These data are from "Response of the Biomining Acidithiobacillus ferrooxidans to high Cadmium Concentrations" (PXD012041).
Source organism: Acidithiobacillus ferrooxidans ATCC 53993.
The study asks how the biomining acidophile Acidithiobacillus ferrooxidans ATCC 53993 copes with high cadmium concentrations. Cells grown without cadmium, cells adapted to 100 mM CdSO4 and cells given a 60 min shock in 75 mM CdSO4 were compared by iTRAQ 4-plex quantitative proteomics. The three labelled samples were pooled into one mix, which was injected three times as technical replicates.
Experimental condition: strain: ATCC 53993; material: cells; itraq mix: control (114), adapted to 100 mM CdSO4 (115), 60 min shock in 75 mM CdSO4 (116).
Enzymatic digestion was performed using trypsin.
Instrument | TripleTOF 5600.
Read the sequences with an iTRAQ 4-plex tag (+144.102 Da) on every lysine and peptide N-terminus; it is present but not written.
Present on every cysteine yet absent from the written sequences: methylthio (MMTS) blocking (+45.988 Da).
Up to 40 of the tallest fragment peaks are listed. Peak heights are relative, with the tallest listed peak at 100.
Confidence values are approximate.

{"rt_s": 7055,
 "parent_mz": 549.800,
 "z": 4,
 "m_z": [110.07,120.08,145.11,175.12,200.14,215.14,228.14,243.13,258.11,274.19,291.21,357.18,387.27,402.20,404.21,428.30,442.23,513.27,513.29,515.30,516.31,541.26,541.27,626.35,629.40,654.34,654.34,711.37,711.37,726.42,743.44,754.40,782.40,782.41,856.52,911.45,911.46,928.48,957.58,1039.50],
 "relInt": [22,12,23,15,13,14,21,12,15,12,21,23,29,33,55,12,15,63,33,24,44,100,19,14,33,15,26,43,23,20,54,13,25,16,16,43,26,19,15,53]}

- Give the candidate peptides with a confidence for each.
  MAGHLGAEQVTTLNLELVR
Match confidence: confident, 99%
Also possible: nothing close

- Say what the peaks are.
  H immonium	110.07
y1	175.12
int(TL)	215.14
int(QV)	228.14
int(LE)	243.13
int(EQ)	258.11
y2	274.19
int(EQV)	357.18
y3	387.27
b3	404.21
a4	513.27
y4	516.31
b4	541.27
y5	629.40
b5	654.34
b6	711.37
y6-NH3	726.42
y6	743.44
b7	782.41
y7	856.52
b8	911.46
y8	957.58
b9	1039.50

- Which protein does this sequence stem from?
  Large ribosomal subunit protein uL3 (rplC, B5ELX9), residues 162 to 180.

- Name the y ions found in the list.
  y1, y2, y3, y4, y5, y6, y7 and y8.